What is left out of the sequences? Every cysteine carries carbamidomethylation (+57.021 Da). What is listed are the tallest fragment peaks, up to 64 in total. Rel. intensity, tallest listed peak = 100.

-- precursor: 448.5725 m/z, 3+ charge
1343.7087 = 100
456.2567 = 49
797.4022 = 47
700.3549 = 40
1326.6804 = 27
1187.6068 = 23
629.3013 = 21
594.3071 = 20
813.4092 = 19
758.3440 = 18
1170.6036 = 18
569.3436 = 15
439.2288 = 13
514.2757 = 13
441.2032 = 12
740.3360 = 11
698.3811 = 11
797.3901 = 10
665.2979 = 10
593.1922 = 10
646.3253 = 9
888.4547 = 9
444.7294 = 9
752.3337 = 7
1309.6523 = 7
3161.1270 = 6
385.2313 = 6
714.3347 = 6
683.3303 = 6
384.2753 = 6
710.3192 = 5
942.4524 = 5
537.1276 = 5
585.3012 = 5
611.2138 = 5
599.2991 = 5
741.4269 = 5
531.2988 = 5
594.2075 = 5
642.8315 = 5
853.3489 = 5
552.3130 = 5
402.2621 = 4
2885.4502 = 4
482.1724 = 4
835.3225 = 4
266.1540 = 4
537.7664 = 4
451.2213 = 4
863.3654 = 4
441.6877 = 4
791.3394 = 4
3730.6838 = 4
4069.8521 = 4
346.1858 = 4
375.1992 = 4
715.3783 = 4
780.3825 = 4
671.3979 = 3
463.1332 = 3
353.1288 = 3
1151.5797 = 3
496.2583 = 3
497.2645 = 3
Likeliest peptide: RLADLEDEARR
P(correct): 90%
Other possibilities: RIADLEDEARR (confidence 10%)
PTMs: none; Bonds covered: 8 of 10; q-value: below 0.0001
Assigned peaks, taking the likeliest candidate:
- y4++, 266.1540
- y3-NH3+, 385.2313
- y3+, 402.2621
- b4-NH3+, 439.2288
- y7++, 444.7294
- b4+, 456.2567
- y4-NH3+, 514.2757
- y4+, 531.2988
- y9++, 537.7664
- b5-NH3+, 552.3130
- b5+, 569.3436
- b10++, 585.3012
- y10++, 594.3071
- y5-NH3+, 629.3013
- y5+, 646.3253
- b6+, 698.3811
- y6-NH3+, 758.3440
- b7+, 813.4092
- y7+, 888.4547
- b8+, 942.4524
- b10-H2O+, 1151.5797
- y10+, 1187.6068
- precursor+, 1343.7087

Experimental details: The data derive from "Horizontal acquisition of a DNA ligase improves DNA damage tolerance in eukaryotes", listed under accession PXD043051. Sample species: Adineta vaga. The sample: material: whole animal soluble protein extract. enzyme=trypsin. Spectra were acquired on timsTOF Pro.